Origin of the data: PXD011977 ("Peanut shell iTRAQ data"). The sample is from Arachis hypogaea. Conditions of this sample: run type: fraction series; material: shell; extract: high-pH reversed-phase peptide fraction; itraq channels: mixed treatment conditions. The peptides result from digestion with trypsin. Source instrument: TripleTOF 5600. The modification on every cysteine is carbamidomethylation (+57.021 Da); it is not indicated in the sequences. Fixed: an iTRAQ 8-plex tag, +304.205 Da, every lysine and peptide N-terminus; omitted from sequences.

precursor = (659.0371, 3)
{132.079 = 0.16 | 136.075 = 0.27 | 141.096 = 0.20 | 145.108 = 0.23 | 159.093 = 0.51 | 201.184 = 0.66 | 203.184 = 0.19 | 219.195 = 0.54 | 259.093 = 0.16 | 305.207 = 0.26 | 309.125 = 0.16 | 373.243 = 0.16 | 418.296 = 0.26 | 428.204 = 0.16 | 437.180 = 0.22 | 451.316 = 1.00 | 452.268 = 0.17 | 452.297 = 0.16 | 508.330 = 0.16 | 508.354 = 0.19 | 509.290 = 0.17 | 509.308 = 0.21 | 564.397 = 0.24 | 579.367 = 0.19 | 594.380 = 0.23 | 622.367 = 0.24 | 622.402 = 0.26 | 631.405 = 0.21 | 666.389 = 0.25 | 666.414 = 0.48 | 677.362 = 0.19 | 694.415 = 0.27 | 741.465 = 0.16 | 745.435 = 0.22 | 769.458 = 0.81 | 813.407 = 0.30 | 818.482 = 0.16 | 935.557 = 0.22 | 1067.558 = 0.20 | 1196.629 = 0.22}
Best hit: FGIFPSWGLSQK
Confidence: 99%
Next best: none found
Chemical formula: C81[13C]14H143N21[15N]2O22 | Mass error: -14.9 ppm | Matched intensity: 34% | Precursor neutral mass: 1974.089 Da | Stretches of unproven order: F1-G2, I3-F4, P5-G8
Peak labels:
imm. W 159.093
y1 451.316
b2 509.308
y2 579.367
a3 594.380
y3 666.414
a4 741.465
b4 769.458
b8 1196.629